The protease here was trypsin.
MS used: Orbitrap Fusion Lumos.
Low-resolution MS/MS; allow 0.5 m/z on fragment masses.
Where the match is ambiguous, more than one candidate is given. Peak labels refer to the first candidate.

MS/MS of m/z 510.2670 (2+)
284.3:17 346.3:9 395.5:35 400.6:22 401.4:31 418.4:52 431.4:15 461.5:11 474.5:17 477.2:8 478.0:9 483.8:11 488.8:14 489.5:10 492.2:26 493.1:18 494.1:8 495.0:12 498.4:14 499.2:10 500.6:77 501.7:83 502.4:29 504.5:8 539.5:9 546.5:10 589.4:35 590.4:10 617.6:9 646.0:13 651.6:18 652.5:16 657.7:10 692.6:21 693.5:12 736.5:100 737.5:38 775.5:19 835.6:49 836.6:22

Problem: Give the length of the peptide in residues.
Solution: Residues: 9.

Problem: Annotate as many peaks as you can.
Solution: 346.3 [y3], 474.5 [y4], 589.4 [y5], 736.5 [y6], 835.6 [y7], 418.4 [y7^2+], 284.3 [b3], 431.4 [b4], 546.5 [b5], 501.7 [prec-H2O^2+], 590.4 [y5 iso1], 737.5 [y6 iso1], 836.6 [y7 iso1]

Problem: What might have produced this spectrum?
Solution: ALVFDQGNR - firm

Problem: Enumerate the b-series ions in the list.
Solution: b3, b4 and b5.

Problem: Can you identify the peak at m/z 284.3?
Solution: The ion observed at m/z 284.3 is b3. It represents the first 3 residues (ALV), charge 1+.

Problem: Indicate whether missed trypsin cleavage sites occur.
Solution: Zero missed sites.

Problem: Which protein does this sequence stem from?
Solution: NAD(P)-binding domain-containing protein (SELMODRAFT_183274, D8SW76), residues 483 to 491 (other genes whose proteins hold it: 1).